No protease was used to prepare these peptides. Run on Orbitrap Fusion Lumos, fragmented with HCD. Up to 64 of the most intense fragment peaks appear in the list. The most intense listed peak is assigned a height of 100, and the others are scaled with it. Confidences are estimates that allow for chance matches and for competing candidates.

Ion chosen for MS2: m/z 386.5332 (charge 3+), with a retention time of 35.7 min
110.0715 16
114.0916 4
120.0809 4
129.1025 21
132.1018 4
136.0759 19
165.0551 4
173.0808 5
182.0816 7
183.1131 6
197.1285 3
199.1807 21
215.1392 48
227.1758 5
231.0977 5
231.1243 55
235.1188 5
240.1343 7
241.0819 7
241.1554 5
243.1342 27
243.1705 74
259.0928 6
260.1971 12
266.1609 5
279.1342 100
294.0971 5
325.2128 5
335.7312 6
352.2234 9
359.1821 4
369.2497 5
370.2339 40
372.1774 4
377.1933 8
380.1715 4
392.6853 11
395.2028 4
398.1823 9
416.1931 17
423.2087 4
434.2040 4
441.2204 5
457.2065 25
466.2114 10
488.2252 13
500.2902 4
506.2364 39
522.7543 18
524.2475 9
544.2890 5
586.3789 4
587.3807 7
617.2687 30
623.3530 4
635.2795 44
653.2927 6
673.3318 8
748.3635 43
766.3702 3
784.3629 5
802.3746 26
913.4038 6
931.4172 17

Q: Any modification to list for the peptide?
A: None to report.

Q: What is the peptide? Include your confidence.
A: LLEEEIQHF (99%)

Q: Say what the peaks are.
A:
802.3746  y6
457.2065  y7-H2O++
199.1807  a2
522.7543  y8++
931.4172  y7
110.0715  immonium H
392.6853  y6-H2O++
466.2114  y7++
673.3318  y5
913.4038  y7-H2O
544.2890  y4
784.3629  y6-H2O
227.1758  b2
120.0809  immonium F

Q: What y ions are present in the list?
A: y4, y5, y6, y7 and y8.

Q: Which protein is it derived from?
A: Bombesin receptor-activated protein C6orf89 (C6orf89, Q6UWU4), residues 190 to 198.